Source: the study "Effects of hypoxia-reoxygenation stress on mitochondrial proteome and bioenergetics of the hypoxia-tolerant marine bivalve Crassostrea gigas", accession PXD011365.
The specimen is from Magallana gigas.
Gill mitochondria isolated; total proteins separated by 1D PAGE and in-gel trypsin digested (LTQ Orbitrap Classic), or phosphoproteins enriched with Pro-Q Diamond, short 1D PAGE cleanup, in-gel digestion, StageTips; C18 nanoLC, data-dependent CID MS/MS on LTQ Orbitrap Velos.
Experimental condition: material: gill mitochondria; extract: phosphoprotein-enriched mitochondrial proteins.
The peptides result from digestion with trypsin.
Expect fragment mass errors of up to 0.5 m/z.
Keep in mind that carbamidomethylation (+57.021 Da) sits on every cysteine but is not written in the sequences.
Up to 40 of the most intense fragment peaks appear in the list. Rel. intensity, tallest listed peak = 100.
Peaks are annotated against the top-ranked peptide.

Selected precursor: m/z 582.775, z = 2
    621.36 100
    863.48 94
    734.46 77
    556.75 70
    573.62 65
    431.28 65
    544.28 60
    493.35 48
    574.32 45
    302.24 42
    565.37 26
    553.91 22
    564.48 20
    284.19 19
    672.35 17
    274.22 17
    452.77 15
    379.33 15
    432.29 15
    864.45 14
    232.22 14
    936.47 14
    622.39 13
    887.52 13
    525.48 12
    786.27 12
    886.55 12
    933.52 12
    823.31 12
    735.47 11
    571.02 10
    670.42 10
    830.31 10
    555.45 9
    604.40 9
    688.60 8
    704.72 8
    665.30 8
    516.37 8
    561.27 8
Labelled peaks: 232.22 is y2, 274.22 is a2, 284.19 is b2-18, 302.24 is b2, 379.33 is y3, 431.28 is b3, 493.35 is y4, 525.48 is y8^2, 544.28 is b4, 573.62 is parent-18^2, 621.36 is y5, 622.39 is y5+i, 672.35 is b5, 734.46 is y6, 735.47 is y6+i, 786.27 is b6, 863.48 is y7, 864.45 is y7+i, 933.52 is b7
Sequence: DWEIQNFGR
Confidence: 0.99
Alternative assignments: none
Calculated monoisotopic mass: 1163.5360 Da
Matched intensity: 67%
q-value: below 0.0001